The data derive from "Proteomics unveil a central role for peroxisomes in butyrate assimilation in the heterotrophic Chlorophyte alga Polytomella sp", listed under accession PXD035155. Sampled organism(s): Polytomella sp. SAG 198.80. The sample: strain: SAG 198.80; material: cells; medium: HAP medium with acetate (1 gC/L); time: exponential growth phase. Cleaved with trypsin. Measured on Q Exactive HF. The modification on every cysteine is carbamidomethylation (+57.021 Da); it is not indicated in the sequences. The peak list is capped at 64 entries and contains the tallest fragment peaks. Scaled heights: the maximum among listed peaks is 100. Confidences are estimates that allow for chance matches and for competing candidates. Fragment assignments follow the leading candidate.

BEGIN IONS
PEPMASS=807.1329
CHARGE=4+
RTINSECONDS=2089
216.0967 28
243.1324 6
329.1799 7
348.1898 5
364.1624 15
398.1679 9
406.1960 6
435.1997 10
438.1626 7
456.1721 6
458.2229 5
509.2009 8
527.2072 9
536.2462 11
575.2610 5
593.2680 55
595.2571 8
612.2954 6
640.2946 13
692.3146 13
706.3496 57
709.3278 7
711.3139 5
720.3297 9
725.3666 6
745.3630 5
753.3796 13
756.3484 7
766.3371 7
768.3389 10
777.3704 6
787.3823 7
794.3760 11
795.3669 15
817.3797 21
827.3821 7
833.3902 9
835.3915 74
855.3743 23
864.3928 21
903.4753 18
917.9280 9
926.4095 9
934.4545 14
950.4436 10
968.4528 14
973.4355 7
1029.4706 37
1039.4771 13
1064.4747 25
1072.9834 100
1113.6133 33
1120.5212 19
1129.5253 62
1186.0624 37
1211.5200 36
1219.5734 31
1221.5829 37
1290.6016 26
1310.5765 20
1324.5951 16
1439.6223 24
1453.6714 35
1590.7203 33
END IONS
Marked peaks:
364.1624,y3 +CGK
435.1997,y4 +A
536.2462,y5 +T
593.2680,y6 +G
706.3496,y7 +L
835.3915,y8 +E
934.4545,y9 +V
1219.5734,y12 +GNN
1290.6016,y13 +A
1453.6714,y14 +Y
1590.7203,y15 +H
864.3928,y16++ +H
1029.4706,y20++
1072.9834,y21++ +S
1129.5253,y22++ +L
1186.0624,y23++ +L
1221.5829,y24++ +A
216.0967,b2 +SQ
329.1799,b3 +I
458.2229,b4 +E
855.3743,b7 +YYA
968.4528,b17++
575.2610,y6-H2O
817.3797,y8-H2O
1064.4747,y21-NH3++
1120.5212,y22-H2O++
766.3371,b6-H2O
827.3821,a7
243.1324,internal-IE
348.1898,internal-YAL
398.1679,internal-YYA
406.1960,internal-IEY
438.1626,internal-EYY-H2O
456.1721,internal-EYY
527.2072,internal-EYYA
ID: SQIEYYALLSGSSVHHYAGNNVELGTACGK - confident, 99%
Formula: C140H213N39O47S; Theoretical neutral mass: 3224.5197 Da; Precursor error: -5.3 ppm; Share of listed intensity explained: 71%; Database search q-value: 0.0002; From protein: Ribosomal protein eL8/eL30/eS12/Gadd45 domain-containing protein (PPAR00522_LOCUS7773, A0A7S0YE62); Precursor neutral mass: 3224.502 Da